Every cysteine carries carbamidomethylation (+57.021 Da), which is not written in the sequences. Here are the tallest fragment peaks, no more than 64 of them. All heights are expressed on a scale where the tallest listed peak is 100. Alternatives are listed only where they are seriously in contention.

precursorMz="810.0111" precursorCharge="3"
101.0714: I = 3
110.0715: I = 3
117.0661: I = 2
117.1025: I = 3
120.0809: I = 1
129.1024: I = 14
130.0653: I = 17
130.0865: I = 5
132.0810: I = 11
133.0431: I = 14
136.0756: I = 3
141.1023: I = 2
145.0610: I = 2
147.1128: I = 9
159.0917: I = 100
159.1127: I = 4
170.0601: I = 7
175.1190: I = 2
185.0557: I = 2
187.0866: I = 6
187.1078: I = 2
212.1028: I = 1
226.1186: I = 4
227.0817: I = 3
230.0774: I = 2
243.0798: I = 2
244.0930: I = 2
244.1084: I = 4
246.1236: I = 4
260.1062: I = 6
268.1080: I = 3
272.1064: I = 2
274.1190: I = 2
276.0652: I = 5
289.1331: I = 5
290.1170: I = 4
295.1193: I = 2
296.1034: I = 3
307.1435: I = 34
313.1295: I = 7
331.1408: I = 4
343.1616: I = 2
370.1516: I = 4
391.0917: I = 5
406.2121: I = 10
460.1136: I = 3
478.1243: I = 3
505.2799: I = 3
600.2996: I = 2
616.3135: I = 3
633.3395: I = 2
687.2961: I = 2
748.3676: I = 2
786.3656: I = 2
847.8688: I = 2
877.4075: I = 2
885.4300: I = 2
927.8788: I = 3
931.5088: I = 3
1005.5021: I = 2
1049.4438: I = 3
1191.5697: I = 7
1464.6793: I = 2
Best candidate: GSWGSVCDDSWGEKEDQVVCK 0.99
Calculated monoisotopic mass: 2427.0107 Da
Error: +0.3 ppm
Backbone bonds with an ion: 14 of 20
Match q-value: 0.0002
Order not fixed by the main ion series: G1-S2, G4-V6, S10-W11, G12-E13
Fragment ions: 159.0917 is immonium W; 307.1435 is y2+; 129.1024 is y1-H2O+; 133.0431 is immonium C(cam); 406.2121 is y3+; 147.1128 is y1+; 313.1295 is b3-H2O+; 1191.5697 is y10+; 260.1062 is VC internal; 289.1331 is y2-H2O+; 276.0652 is CD internal; 130.0865 is y1-NH3+; 391.0917 is CDD internal; 159.1127 is SV-CO internal; 244.1084 is WG internal; 290.1170 is y2-NH3+; 331.1408 is b3+; 370.1516 is b4-H2O+; 246.1236 is SW-CO internal; 927.8788 is y15++; 505.2799 is y4+; 1049.4438 is y18++; 101.0714 is immonium Q; 478.1243 is CDDS internal; 616.3135 is y5-NH3+; 633.3395 is y5+; 117.0661 is a2+; 274.1190 is SW internal; 748.3676 is y6+; 244.0930 is DQ internal; 877.4075 is y7+; 847.8688 is y14++; 1005.5021 is y8+; 145.0610 is b2+; 343.1616 is DQV internal; 187.1078 is SV internal; 1464.6793 is y12+

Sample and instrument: Taxon: Rattus norvegicus. Sample conditions: method: nanoLC-MS/MS, data-dependent acquisition, label-free. Protease: trypsin.